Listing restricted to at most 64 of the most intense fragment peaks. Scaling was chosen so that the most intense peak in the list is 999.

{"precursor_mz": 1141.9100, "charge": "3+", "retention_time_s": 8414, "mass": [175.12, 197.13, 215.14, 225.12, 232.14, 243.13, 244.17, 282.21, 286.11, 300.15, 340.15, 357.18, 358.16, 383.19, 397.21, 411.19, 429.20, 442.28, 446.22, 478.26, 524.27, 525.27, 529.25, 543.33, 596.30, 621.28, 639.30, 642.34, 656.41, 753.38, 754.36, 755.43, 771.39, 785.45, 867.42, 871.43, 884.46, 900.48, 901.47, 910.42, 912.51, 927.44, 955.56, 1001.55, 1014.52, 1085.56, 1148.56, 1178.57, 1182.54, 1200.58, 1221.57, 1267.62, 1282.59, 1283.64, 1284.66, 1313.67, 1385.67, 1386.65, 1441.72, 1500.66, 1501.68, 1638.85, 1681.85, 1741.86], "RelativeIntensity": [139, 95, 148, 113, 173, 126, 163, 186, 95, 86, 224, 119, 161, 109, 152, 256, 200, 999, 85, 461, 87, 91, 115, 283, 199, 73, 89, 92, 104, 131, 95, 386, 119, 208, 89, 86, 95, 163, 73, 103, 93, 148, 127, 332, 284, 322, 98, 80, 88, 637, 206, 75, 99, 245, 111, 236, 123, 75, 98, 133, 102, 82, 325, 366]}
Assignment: (carb)-PPPLDAVIEAEHTLRELDALDANDELTPLGR
Match confidence: fairly confident
Modifications: carbamylation on the N-terminus; Chemical formula: C148H239N41O52; Precursor mass error: -6.9 ppm; Explained intensity: 43%; Protein match: ATP-dependent RNA helicase A (DHX9, Q08211); Location: 823-853; Stretches of unproven order: P1-R15, E16-A19, P28-L29
Ion assignments:
- y1 +R, 175.12
- y2 +G, 232.14
- y4 +PL, 442.28
- y5 +T, 543.33
- y6 +L, 656.41
- y7 +E, 785.45
- y8 +D, 900.48
- y9 +N, 1014.52
- y10 +A, 1085.56
- y11 +D, 1200.58
- y12 +L, 1313.67
- y16, 1741.86
- y16++, 871.43
- LDA internal, 300.15
- ELD-H2O internal, 340.15
- ELD internal, 358.16
- PLDA internal, 397.21
- ELDA internal, 429.20

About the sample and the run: Derived from Homo sapiens. Sample conditions: run type: fraction series; strain: HEK293; material: cells; dose: 250 µg peptide; fraction: 01. Fragmentation was carried out by HCD.